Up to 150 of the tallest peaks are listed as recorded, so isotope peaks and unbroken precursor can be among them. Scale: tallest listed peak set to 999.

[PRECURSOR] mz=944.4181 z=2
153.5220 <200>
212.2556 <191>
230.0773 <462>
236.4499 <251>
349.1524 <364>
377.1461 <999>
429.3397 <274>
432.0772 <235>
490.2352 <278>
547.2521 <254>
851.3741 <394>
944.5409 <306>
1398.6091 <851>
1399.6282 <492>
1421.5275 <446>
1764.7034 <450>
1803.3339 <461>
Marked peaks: 851.37 y7; 1398.61 y12; 230.08 b2 +[Carbamyl]-GE; 377.15 b3 +F; 490.24 b4 +I; 547.25 b5 +G; 349.15 a3
Best match: [Carbamyl]-GEFIGFDIDLGNEMC[Carbamidomethyl]K 0.40

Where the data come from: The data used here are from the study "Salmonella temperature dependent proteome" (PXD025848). Origin (species): Salmonella enterica subsp. enterica serovar Typhimurium str. 14028S. Sample conditions: strain: 14028s (NCTC 12023); genotype: wild type; material: whole cell lysate; treatment: growth temperature 20 °C; medium: LB medium. Enzymatic digestion was performed using trypsin. MS instrument: Q Exactive.